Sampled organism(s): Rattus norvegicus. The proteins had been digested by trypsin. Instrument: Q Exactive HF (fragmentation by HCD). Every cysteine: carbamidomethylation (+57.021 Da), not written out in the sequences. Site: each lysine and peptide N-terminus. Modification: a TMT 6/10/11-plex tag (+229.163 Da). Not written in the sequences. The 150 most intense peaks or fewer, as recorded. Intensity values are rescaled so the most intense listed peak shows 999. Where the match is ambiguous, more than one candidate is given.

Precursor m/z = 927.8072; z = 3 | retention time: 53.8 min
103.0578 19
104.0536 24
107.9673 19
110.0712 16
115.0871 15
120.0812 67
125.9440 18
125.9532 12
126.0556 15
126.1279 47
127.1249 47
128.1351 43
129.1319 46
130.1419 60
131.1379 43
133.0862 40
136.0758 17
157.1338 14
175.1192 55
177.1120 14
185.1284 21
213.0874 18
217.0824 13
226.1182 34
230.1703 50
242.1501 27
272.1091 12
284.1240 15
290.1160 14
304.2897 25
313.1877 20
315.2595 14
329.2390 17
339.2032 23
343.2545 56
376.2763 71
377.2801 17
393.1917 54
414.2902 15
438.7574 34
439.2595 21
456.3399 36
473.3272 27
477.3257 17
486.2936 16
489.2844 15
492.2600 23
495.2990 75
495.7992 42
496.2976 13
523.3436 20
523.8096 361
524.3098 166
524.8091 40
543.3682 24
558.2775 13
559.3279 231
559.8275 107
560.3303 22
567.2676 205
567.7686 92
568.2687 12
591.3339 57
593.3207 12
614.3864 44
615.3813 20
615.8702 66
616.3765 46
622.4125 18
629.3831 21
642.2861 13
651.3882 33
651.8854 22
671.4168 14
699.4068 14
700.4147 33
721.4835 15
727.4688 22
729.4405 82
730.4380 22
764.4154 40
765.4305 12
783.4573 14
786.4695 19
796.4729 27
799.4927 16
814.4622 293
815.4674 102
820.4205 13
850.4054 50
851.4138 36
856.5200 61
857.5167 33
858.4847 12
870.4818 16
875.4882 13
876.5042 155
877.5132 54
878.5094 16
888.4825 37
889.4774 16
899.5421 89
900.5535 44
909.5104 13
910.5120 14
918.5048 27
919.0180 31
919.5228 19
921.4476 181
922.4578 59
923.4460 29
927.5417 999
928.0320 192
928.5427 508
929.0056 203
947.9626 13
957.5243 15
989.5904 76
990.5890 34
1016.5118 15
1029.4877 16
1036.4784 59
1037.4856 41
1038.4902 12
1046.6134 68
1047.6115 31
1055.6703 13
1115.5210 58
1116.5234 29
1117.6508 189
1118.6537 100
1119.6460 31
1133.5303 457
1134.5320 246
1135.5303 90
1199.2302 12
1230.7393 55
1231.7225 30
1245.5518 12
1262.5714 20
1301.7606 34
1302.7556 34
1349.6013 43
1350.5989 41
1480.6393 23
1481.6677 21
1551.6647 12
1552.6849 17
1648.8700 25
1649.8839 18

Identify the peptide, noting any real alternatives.
1. LISGEFIGALAMSEPN[Deamidated]AGSDVVSMR [near certain]

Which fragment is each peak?
175.1192 = y1; 393.1917 = y3; 492.2600 = y4; 591.3339 = y5; 850.4054 = y8; 921.4476 = y9; 1036.4784 = y10; 1133.5303 = y11; 567.2676 = y11^2; 1262.5714 = y12; 1349.6013 = y13; 1480.6393 = y14; 1551.6647 = y15; 343.2545 = b1; 456.3399 = b2; 543.3682 = b3; 729.4405 = b5; 876.5042 = b6; 989.5904 = b7; 1046.6134 = b8; 1117.6508 = b9; 1230.7393 = b10; 1301.7606 = b11; 1648.8700 = b14; 1115.5210 = y11-18; 1245.5518 = y12-17; 858.4847 = b6-18; 315.2595 = a1; 157.1338 = internal AL-28; 185.1284 = internal AL; 213.0874 = internal PN[Deamidated]; 217.0824 = internal SE; 242.1501 = internal IGA; 272.1091 = internal AMS-18; 284.1240 = internal PN[Deamidated]A; 290.1160 = internal AMS; 313.1877 = internal GALA; 104.0536 = imm(M); 120.0812 = imm(F); 230.1703 = tag ion; 126.1279 = tag reporter; 127.1249 = tag reporter; 128.1351 = tag reporter; 129.1319 = tag reporter; 130.1419 = tag reporter; 131.1379 = tag reporter; 567.7686 = y11^2 iso1; 568.2687 = y11^2 iso2; 730.4380 = b5 iso1; 851.4138 = y8 iso1; 877.5132 = b6 iso1; 878.5094 = b6 iso2; 922.4578 = y9 iso1; 990.5890 = b7 iso1; 1037.4856 = y10 iso1; 1038.4902 = y10 iso2; 1047.6115 = b8 iso1; 1116.5234 = y11-18 iso1; 1118.6537 = b9 iso1; 1134.5320 = y11 iso1; 1135.5303 = y11 iso2; 1302.7556 = b11 iso1; 1350.5989 = y13 iso1; 1649.8839 = b14 iso1